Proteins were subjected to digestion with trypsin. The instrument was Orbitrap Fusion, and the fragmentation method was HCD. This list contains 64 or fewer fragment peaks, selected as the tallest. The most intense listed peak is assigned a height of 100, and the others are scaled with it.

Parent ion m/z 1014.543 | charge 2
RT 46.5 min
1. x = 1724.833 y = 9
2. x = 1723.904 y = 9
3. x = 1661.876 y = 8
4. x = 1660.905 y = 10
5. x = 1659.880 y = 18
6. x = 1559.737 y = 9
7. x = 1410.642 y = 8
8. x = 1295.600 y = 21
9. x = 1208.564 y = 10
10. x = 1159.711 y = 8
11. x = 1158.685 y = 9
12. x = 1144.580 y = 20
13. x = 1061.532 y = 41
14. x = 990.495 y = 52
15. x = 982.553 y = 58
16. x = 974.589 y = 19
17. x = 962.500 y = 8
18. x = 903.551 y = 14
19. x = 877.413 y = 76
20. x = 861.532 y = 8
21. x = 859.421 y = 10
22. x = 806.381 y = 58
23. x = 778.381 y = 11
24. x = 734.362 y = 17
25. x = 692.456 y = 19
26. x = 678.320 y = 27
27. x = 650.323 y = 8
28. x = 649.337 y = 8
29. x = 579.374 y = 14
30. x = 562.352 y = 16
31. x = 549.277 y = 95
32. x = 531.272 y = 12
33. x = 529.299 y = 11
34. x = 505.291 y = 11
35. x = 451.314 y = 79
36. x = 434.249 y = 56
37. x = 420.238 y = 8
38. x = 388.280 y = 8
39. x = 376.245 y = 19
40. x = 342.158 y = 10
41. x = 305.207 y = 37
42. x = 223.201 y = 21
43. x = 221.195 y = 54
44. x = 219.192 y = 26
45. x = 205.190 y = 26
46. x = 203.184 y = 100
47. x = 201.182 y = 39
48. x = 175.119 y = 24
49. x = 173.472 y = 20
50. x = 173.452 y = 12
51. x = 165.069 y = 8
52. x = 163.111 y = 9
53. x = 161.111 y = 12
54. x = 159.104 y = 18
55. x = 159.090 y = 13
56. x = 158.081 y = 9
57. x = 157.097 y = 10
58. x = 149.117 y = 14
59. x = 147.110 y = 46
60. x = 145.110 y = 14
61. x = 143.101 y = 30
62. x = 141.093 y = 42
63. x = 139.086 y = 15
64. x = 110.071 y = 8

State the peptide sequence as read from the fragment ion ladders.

Precursor neutral mass is 2027.071 Da (m/z 1014.543, charge state 2+).

The y series goes from the C-terminus, and its starting value is water plus a proton (19.018):
y1 451.314: +432.296 = K(+304.21)
y2 579.374: +128.060 = Q
y3 692.456: +113.082 = L/I
Subtracting the last y ion from MH+: 1335.62 = a gap, not read here

b series, read from the N-terminus, starting from a proton (1.007):
b1 434.249: +433.242 = E with the terminal +304.21
b2 549.277: +115.028 = D
b3 678.320: +129.043 = E
b4 806.381: +128.061 = Q
b5 877.413: +71.032 = A
b6 990.495: +113.082 = L/I
b7 1061.532: +71.037 = A
b8 1208.564: +147.032 = M(+15.99)

Given the precursor mass, the b ion at 1208.564 and the y ion at 692.456 break bonds that are 128.07 apart: Q

(+304.21)-EDEQALAM(+15.99)QLQK(+304.21) matches; calculated mass 2027.082 Da. The masses do not tell L from I, so that choice is not read from the ladders.

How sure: high, 99%
Identified fragments:
305.207  intact tag
434.249  b1
451.314  y1
531.272  b2-18
549.277  b2
562.352  y2-17
579.374  y2
650.323  a3
678.320  b3
692.456  y3
778.381  a4
806.381  b4
877.413  b5
903.551  y5-64
962.500  a6
974.589  y6-64
990.495  b6
1061.532  b7
1208.564  b8
1559.737  b11-18